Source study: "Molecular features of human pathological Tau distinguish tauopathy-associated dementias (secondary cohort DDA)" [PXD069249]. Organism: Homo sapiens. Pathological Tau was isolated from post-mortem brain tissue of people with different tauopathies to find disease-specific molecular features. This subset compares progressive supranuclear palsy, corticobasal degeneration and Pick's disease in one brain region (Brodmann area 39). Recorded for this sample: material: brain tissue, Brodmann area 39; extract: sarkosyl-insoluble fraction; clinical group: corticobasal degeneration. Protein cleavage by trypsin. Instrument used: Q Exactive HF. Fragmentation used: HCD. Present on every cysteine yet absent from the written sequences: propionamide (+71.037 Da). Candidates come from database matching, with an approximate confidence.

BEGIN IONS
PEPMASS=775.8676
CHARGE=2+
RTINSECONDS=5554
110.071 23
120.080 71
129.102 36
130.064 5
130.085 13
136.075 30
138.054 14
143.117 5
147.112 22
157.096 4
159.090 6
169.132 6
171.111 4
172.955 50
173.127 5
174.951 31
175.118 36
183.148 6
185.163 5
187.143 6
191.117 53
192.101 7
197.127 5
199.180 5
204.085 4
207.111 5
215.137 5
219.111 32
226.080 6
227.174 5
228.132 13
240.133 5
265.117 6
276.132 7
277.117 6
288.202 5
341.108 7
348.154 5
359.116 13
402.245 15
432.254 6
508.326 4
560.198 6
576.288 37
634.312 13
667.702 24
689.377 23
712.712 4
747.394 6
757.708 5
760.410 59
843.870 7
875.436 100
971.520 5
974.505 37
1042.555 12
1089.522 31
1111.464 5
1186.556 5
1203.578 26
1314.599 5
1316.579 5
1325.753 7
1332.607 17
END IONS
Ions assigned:
175.118,y1
288.202,y2
402.245,y3
576.288,y4
689.377,y5
760.410,y6
875.436,y7
974.505,y8
1089.522,y9
1203.578,y10
1332.607,y11
219.111,b2
348.154,b3
1186.556,y10-NH3
1314.599,y11-H2O
560.198,b5-NH3
191.117,a2
228.132,int. NL
277.117,int. FE
341.108,int. END-H2O
359.116,int. END
120.080,imm F
Suggested sequence: AFENDVDALCNLR (99%)
Calculated monoisotopic mass: 1549.7195 Da; Precursor error: +0.7 ppm; Share of listed intensity explained: 58%; Cleavages seen: 11 of 12; Source protein: Propionyl-CoA carboxylase beta chain, mitochondrial (PCCB, P05166); Taxon: Homo sapiens; Observed mass: 1549.721 Da